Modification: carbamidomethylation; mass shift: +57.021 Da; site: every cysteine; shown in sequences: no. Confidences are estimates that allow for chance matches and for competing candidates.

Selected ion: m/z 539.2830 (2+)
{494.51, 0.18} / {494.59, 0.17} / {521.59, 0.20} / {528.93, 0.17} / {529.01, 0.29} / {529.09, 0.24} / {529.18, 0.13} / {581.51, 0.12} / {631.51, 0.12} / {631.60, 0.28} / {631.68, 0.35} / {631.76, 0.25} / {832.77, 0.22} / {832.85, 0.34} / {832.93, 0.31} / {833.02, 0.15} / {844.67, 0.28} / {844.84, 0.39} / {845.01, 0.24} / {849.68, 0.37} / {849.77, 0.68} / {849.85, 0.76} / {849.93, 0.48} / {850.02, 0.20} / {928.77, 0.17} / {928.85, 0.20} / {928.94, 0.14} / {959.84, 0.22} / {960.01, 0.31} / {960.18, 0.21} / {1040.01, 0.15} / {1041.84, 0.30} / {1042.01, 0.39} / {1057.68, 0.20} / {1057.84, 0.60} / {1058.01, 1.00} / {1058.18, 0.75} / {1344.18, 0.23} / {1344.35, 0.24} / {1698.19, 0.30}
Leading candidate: VEDNNIFVK, 0.35
Measured neutral mass: 1076.551 Da
Fragment ions: 849.85 y7, 832.85 b7

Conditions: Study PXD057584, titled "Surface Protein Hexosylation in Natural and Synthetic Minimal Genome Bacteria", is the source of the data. The study covers Mycoplasmoides genitalium G37 and Mycoplasma mycoides subsp. capri str. GM12. The proteins had been digested by trypsin. Acquisition was done on LTQ Orbitrap Velos Pro. Fragments were measured at unit resolution, so match them within 0.5 m/z.